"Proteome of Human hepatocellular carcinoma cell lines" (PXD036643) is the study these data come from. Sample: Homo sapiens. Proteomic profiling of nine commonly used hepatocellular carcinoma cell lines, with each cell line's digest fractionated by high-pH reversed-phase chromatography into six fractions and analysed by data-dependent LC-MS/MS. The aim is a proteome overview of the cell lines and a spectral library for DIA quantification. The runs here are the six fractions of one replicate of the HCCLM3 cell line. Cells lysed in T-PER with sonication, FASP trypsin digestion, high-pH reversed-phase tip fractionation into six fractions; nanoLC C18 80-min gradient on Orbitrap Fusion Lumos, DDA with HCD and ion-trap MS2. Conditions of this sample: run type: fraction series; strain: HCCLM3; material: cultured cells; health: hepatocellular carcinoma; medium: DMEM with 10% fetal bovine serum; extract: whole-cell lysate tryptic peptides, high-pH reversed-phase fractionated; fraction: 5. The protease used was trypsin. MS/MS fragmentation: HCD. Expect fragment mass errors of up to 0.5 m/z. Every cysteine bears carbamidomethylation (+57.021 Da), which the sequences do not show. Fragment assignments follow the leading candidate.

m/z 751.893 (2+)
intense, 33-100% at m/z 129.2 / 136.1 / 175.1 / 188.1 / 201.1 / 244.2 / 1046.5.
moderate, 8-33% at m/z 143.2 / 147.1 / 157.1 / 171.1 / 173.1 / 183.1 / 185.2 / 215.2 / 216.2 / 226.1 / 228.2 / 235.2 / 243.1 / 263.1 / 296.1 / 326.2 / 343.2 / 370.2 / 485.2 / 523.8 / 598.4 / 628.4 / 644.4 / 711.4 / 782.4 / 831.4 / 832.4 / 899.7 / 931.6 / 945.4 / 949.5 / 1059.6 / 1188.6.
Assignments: y1 +K (147.1), y2 +P (244.2), y3 +V (343.2), y9 (1046.5), y9++ (523.8), y12++ +PSG (644.4), y1-H2O (129.2), y2-H2O (226.1), y3-NH3 (326.2), b3-NH3 (296.1), a2 (188.1), immonium Y (136.1)
Peptide call: NTPSGQDLLAYVPK (very likely)
Mods: none; Elemental formula: C67H107N17O22; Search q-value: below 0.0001; Organism: Homo sapiens; Precursor neutral mass: 1501.771 Da; Order not shown by the fragments: N1-T2, P3-G5, Q6-Y11